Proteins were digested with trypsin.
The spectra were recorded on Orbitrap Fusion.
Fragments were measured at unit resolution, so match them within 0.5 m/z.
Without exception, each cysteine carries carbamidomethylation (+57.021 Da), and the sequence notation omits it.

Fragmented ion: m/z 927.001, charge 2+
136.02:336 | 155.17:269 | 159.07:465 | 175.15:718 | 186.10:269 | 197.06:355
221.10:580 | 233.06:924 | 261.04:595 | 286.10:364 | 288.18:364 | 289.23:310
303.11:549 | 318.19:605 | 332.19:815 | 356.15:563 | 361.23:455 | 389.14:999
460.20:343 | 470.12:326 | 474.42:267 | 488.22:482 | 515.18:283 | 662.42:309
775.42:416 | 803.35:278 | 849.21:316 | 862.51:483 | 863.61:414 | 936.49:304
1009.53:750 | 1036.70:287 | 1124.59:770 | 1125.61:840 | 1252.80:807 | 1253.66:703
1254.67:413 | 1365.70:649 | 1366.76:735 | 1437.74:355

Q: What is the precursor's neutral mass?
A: M = (m/z − 1.00728) × 2 = 1851.987 Da.

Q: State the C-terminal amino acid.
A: It is arginine (R).

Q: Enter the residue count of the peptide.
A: A total of 16 residues.

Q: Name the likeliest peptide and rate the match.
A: VGPYALQDFSLFQVLR
Estimated confidence: 0.99

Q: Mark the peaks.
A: 1252.80 -> y10 | 1124.59 -> y9 | 1009.53 -> y8 | 175.15 -> y1 | 1253.66 -> y10 13C | 1365.70 -> y11 | 862.51 -> y7 | 488.22 -> b5 | 775.42 -> y6 | 288.18 -> y2 | 460.20 -> a5 | 136.02 -> imm. Y | 470.12 -> b5-H2O | 849.21 -> y14(2+) | 662.42 -> y5 | 515.18 -> y4